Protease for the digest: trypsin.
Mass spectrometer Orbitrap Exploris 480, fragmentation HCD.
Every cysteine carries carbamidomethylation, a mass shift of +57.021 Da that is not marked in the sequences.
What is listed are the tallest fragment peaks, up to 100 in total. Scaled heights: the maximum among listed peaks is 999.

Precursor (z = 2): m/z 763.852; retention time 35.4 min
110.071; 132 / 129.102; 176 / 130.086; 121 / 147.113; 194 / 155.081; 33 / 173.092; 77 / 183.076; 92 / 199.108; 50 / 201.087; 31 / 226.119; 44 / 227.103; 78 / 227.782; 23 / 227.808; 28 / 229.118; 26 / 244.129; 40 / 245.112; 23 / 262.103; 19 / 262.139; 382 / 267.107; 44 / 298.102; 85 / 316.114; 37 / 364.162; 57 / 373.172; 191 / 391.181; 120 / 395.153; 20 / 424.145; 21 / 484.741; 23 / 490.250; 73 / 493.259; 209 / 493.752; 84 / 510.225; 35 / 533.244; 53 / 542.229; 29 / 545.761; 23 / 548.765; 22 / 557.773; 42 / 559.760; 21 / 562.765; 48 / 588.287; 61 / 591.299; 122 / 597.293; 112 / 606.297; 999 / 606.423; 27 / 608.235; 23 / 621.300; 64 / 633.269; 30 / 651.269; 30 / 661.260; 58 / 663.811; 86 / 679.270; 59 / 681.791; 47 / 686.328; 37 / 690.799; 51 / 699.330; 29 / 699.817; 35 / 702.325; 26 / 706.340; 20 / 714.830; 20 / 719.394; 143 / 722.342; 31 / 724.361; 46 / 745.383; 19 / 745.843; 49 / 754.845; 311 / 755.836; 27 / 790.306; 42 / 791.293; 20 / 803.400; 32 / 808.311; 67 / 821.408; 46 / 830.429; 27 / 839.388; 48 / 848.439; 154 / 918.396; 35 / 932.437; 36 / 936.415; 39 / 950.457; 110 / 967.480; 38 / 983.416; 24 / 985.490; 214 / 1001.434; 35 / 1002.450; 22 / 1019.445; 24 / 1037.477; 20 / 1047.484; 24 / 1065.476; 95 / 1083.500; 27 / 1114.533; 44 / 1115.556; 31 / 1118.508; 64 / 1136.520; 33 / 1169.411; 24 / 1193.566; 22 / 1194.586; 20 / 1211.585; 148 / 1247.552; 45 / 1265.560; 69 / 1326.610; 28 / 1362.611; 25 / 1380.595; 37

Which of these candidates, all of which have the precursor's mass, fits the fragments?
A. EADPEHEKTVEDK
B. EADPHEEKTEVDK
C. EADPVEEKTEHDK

The answer is A. Number of matched b and y ions: 24 for A, 21 for B and 14 for C.

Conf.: 0.99
Peak annotations: 606.297 y10 2+; 262.139 y2; 754.845 precursor-H2O 2+; 985.490 y8; 147.113 y1; 373.172 y3-H2O; 129.102 y1-H2O; 848.439 y7; 1211.585 y10; 719.394 y6; 110.071 imm. H; 591.299 y5; 130.086 y1-NH3; 391.181 y3; 597.293 y10-H2O 2+; 183.076 b2-H2O; 663.811 y11 2+; 298.102 b3-H2O; 227.103 internal-PE; 173.092 a2; 490.250 y4; 1265.560 b11; 808.311 b7; 621.300 internal-PEHEK; 1118.508 b10-H2O; 679.270 b6; 661.260 b6-H2O; 364.162 internal-PEH; 690.799 b12 2+; 199.108 internal-PE-CO; 681.791 b12-H2O 2+; 1247.552 b11-H2O; 267.107 internal-EH; 1114.533 y9; 557.773 y9 2+; 790.306 b7-H2O; 244.129 y2-H2O; 936.415 b8; 967.480 y8-H2O; 316.114 b3; 1380.595 b12; 918.396 b8-H2O; 510.225 b9-H2O 2+; 1136.520 b10; 201.087 b2; 722.342 internal-PEHEKT; 651.269 a6; 699.330 y12 2+; 1326.610 y11; 830.429 y7-H2O; 229.118 internal-VE; 1019.445 b9-H2O; 484.741 y8-NH3 2+; 245.112 y2-NH3; 548.765 y9-H2O 2+; 1193.566 y10-H2O; 559.760 b10-H2O 2+; 395.153 b4-H2O